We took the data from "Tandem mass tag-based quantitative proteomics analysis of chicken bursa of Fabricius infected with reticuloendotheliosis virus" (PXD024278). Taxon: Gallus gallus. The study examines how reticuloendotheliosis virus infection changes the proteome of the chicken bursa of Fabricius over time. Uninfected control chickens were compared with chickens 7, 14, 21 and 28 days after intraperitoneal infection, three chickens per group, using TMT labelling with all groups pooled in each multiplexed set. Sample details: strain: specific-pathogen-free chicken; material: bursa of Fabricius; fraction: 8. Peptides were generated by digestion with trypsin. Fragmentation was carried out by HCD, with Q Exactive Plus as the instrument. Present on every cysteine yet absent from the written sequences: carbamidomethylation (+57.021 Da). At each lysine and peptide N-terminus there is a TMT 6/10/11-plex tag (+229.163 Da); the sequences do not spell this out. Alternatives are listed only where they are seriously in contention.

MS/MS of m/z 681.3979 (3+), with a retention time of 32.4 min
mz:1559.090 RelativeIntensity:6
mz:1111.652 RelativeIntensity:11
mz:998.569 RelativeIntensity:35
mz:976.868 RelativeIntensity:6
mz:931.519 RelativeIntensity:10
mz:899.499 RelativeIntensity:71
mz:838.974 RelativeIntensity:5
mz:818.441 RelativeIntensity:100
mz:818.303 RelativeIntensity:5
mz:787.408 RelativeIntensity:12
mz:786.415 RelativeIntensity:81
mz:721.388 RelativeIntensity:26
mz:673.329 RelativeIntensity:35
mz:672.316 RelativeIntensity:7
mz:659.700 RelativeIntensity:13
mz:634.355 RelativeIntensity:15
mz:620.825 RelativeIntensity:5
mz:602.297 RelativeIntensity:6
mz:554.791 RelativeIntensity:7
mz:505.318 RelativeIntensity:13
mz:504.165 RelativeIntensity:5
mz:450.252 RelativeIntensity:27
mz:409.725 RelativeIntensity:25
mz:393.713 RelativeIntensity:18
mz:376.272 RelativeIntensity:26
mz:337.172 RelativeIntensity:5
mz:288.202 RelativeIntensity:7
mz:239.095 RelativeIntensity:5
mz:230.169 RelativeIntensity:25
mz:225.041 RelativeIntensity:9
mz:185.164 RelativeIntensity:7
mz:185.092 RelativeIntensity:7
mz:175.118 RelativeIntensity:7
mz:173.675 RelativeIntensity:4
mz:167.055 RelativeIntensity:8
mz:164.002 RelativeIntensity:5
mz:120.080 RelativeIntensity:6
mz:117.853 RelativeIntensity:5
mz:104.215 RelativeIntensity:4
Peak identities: {"376.272": "y1+ +K", "505.318": "y2+ +E", "634.355": "y3+ +E", "721.388": "y4+ +S", "818.441": "y5+ +P", "409.725": "y5++", "931.519": "y6+ +L", "602.297": "b4+", "673.329": "b5+ +A", "786.415": "b6+ +L", "899.499": "b7+ +L", "998.569": "b8+ +V", "1111.652": "b9+ +L", "185.092": "int PS", "230.169": "cleaved tag"}
Best candidate: EGGEALLVLLPSEEK
Match probability: 99%
Calculated monoisotopic mass: 2041.1713 Da; Mass error: +0.3 ppm; Backbone bonds with an ion: 11 of 14; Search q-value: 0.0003; Residues the ladder does not order: E1-E4